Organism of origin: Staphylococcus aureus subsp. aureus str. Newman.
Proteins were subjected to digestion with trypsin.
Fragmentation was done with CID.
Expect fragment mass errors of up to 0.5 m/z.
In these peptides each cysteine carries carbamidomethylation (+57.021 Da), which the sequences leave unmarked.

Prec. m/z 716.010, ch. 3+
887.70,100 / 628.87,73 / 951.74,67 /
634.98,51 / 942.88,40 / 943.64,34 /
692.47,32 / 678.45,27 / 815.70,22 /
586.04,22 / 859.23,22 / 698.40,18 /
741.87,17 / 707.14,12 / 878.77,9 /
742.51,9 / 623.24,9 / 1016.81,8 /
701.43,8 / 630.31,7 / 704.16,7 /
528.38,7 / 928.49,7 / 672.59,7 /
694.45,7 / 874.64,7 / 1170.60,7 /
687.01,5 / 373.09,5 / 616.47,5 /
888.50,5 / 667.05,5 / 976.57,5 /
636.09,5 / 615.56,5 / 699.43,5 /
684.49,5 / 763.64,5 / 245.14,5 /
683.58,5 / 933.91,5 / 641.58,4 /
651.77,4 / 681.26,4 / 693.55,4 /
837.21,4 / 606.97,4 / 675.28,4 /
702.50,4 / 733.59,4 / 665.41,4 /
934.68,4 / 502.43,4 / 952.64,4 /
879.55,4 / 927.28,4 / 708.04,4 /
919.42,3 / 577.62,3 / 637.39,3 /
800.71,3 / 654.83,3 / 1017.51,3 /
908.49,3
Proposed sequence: IMQGSFVNVN(deam)GHQCEVIGR - 90%
Calculated monoisotopic mass: 2145.0095 Da | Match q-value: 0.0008 | From protein: Alanine racemase (alr, A6QIR5) | Position in protein: 291-309 | Taxon: Staphylococcus aureus | Measured neutral mass: 2145.008 Da
Assignments:
887.70,100 y16++ / 628.87,73 ? / 951.74,67 y17++ /
634.98,51 ? / 942.88,40 ? / 943.64,34 ? /
692.47,32 y12++ / 678.45,27 y18+++ / 815.70,22 y14++ /
586.04,22 y10++ / 859.23,22 y15++ / 698.40,18 b13-H2O++ /
741.87,17 y13++ / 707.14,12 b13++ / 878.77,9 y16-H2O++ or y16-NH3++ /
742.51,9 ? / 623.24,9 ? / 1016.81,8 y18++ /
701.43,8 ? / 630.31,7 ? / 704.16,7 ? /
528.38,7 y9++ / 928.49,7 ? / 672.59,7 ? /
694.45,7 ? / 874.64,7 ? / 1170.60,7 y10 /
687.01,5 ? / 373.09,5 b3 / 616.47,5 ? /
888.50,5 ? / 667.05,5 ? / 976.57,5 b9 /
636.09,5 ? / 615.56,5 ? / 699.43,5 ? /
684.49,5 ? / 763.64,5 ? / 245.14,5 b2 /
683.58,5 ? / 933.91,5 ? / 641.58,4 ? /
651.77,4 ? / 681.26,4 ? / 693.55,4 ? /
837.21,4 ? / 606.97,4 ? / 675.28,4 ? /
702.50,4 ? / 733.59,4 ? / 665.41,4 ? /
934.68,4 ? / 502.43,4 ? / 952.64,4 ? /
879.55,4 ? / 927.28,4 ? / 708.04,4 ? /
919.42,3 ? / 577.62,3 ? / 637.39,3 ? /
800.71,3 ? / 654.83,3 ? / 1017.51,3 ? /
908.49,3 ?